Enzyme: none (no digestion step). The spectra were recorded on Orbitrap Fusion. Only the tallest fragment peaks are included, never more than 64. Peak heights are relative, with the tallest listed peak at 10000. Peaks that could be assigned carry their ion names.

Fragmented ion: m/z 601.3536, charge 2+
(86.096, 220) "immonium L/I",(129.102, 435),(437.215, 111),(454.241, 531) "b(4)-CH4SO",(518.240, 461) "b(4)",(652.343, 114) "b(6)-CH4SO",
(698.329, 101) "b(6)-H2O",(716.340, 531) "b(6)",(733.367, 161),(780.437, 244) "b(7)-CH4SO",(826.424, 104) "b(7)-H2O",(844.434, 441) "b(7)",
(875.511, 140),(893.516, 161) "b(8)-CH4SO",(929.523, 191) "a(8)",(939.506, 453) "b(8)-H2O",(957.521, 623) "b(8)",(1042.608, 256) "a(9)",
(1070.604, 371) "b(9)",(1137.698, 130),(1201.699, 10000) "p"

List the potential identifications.
RVM[Oxidation]DPTKILI
Match confidence: secure, 99%

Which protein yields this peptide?
PAN2-PAN3 deadenylation complex subunit PAN3 (PAN3, Q58A45), residues 639 to 648.

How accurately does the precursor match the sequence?
Using the theoretical m/z of 601.3523, one obtains an error of +2.2 ppm.

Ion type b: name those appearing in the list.
b4, b6, b7, b8 and b9.

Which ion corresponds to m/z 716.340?
Ion: b(6). m/z: 716.340. Corresponds to the first 6 residues (RVMDPT), charge 1+.